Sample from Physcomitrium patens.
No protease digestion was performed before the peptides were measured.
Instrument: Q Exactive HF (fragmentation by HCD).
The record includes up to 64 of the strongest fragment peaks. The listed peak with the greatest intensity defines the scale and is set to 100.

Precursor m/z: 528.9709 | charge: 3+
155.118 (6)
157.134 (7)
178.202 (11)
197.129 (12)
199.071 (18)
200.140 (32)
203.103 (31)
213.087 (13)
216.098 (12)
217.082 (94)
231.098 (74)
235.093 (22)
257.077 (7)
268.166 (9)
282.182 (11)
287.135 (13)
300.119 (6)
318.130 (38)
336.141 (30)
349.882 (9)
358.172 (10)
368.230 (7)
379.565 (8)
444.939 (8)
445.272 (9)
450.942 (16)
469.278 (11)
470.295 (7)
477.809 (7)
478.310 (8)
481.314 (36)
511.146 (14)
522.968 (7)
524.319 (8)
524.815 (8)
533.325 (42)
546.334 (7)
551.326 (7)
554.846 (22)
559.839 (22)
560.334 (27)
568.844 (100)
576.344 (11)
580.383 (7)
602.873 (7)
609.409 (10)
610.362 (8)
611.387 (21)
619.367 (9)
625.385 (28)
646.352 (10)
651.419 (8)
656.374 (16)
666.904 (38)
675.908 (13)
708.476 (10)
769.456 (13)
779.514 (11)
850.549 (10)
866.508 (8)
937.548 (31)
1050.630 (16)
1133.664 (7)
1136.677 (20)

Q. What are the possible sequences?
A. KAPALKVAASQAITES, very high, 99%

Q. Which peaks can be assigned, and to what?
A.
568.844: b12^2+
217.082: y2-H2O
231.098: int. TE
533.325: b11^2+
666.904: b14-H2O^2+
318.130: y3-H2O
481.314: b5
200.140: b2
203.103: int. TE-CO
336.141: y3
625.385: b13^2+
560.334: b12-NH3^2+
235.093: y2
559.839: b12-H2O^2+
1136.677: b12
213.087: int. TE-H2O
287.135: int. ASQ
675.908: b14^2+
216.098: int. SQ
779.514: b8
282.182: int. PAL
358.172: int. AASQ
609.409: b6
850.549: b9
708.476: b7
524.815: b11-NH3^2+
524.319: b11-H2O^2+
522.968: prec-H2O^3+
368.230: b4
580.383: int. PALKVA

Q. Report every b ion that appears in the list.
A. b2, b4, b5, b6, b7, b8, b9, b11, b12, b13 and b14.

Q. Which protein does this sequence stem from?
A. LIM zinc-binding domain-containing protein (LOC112288995, A9SHN8), residues 176 to 191.

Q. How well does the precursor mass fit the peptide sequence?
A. The theoretical m/z is 528.9700, which gives an error of +1.6 ppm.

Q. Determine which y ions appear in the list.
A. y2 and y3.